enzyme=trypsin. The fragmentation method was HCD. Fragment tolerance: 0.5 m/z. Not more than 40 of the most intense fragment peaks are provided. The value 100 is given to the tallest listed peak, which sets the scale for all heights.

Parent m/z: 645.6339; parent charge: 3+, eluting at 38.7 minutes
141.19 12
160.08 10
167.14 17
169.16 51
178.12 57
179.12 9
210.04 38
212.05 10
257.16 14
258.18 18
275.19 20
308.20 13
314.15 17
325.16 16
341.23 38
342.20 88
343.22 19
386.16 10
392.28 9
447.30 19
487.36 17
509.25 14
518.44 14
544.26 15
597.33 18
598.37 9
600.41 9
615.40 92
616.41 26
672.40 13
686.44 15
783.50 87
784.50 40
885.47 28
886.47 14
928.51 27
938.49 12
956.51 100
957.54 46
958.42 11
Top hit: FH[Carbamidomethyl]PDTDDAPVPAPAGDQK (tentative); else [Carbamidomethyl]-FHPDTDDAPVPAPAGDQK (doubtful)
The peaks do not settle the modification site.
Observed mass: 1933.880 Da
Fragment matches, taking the likeliest candidate: {"y2": 275.19, "y4": 447.30, "y6": 615.40, "y6^2": 308.20, "y7": 686.44, "y8": 783.50, "y8^2": 392.28, "b2": 342.20, "b8": 956.51, "y2-H2O": 257.16, "y2-NH3": 258.18, "y6-H2O": 597.33, "b8-H2O": 938.49, "a2": 314.15, "a8": 928.51, "y5 or b9-H2O^2": 518.44, "b7 or y17-H2O^2": 885.47, "y6 13C": 616.41, "y8 13C": 784.50, "b8 13C": 957.54}